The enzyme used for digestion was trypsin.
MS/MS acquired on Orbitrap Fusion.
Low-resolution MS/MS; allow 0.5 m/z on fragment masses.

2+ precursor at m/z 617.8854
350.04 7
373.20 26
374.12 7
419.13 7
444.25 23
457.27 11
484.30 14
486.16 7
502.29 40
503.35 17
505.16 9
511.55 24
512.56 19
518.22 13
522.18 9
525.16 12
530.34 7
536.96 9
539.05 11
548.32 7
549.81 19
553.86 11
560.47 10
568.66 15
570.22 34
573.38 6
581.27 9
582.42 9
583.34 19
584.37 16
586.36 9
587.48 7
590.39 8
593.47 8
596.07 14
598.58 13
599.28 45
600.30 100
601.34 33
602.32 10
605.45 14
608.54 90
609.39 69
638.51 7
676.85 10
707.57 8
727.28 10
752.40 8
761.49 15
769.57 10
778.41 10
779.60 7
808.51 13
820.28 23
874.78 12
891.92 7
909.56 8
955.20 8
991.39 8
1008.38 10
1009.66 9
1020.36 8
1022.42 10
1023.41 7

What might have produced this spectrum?
1) VILTTHLGRPK - 99%

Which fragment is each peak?
457.27 = y4; 570.22 = y5; 608.54 = p-H2O^2+; 707.57 = y6; 778.41 = b7; 808.51 = y7; 909.56 = y8; 1022.42 = y9; 1023.41 = y9 iso1

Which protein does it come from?
Phosphoglycerate kinase (KP509_10G078900, A0A8T2TYZ2), residues 153 to 163.